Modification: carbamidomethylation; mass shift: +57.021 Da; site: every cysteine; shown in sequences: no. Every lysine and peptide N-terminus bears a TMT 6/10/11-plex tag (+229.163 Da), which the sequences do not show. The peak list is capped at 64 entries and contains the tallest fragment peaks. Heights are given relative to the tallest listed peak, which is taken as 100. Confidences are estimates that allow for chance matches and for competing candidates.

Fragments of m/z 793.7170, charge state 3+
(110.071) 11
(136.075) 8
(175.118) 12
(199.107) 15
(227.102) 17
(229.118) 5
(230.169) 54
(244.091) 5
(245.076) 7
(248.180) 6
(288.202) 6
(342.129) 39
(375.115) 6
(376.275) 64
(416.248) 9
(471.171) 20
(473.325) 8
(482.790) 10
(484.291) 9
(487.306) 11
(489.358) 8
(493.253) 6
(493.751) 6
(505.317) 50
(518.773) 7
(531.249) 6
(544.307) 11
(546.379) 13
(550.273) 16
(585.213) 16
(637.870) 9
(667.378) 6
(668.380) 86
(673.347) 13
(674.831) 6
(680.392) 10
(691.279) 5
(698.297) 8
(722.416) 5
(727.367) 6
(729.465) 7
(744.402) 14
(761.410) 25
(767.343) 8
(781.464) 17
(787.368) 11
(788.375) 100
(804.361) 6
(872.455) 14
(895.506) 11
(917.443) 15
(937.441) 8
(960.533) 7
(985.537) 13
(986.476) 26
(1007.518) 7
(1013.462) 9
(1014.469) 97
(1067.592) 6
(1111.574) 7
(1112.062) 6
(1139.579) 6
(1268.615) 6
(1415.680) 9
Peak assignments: {"y1": 376.28, "y2": 505.32, "y3": 668.38, "y4": 781.46, "y5": 895.51, "y7": 1139.58, "y8": 1268.62, "b1": 416.25, "b2": 544.31, "b3": 673.35, "b4": 788.38, "b6": 1014.47, "y2-H2O": 487.31, "y6-NH3": 1007.52, "y9-NH3++": 674.83, "a6": 986.48, "PE-CO internal": 199.11, "PE internal": 227.10, "EN internal": 244.09, "ED internal": 245.08, "EDP internal": 342.13, "EDPE internal": 471.17, "PEDEN internal": 585.21, "PEDENL internal": 698.30, "Imm-Y": 136.08, "tag ion": 230.17}
Peptide call: WQEDPEPEDENLYEK (confidence 0.99)
Mods: only the fixed ones; Chemical formula: C100[13C]8H157N21[15N]2O37; Monoisotopic mass: 2378.1320 Da; Bond coverage: 12 of 14; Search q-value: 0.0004; Source protein: NADH dehydrogenase [ubiquinone] 1 beta subcomplex subunit 11, mitochondrial (NDUFB11, A0ABI7W8B5); Species: Felis catus; Neutral mass: 2378.129 Da

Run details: Sample from Felis catus. Recorded for this sample: material: kidney cortex. Proteolysis was carried out with trypsin. Analysis was carried out on Orbitrap Fusion Lumos.